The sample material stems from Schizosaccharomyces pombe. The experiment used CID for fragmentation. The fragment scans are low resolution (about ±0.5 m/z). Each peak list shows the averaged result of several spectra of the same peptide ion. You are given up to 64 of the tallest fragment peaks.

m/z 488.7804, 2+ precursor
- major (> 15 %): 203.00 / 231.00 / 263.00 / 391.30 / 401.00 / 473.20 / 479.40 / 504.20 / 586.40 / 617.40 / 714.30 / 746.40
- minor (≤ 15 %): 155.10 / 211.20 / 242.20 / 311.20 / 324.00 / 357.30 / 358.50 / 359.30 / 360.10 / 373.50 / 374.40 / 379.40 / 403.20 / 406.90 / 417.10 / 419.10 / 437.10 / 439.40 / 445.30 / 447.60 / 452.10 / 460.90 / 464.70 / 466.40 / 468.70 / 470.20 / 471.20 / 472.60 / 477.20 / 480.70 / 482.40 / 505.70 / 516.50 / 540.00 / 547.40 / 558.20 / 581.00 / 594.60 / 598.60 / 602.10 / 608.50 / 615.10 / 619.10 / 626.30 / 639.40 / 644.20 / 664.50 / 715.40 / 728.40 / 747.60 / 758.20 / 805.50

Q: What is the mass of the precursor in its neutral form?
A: 975.546 Da, found by subtracting 1.00728 from the m/z and multiplying the difference by 2.

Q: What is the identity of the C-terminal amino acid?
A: Phenylalanine (F)

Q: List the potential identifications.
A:
1) VMEILKPF	0.99

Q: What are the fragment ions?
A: 746.40 is y6, 263.00 is y2, 714.30 is b6, 586.40 is b5, 479.40 is p-H2O²⁺, 391.30 is y3, 504.20 is y4, 617.40 is y5, 473.20 is b4, 203.00 is a2, 231.00 is b2, 360.10 is b3, 445.30 is a4, 439.40 is y7²⁺, 747.60 is y6 M+1, 715.40 is b6 M+1, 728.40 is y6-H2O

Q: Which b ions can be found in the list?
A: b2, b3, b4, b5 and b6.

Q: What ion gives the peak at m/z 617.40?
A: That peak, m/z 617.40, is y5: the last 5 residues (ILKPF), charge 1+.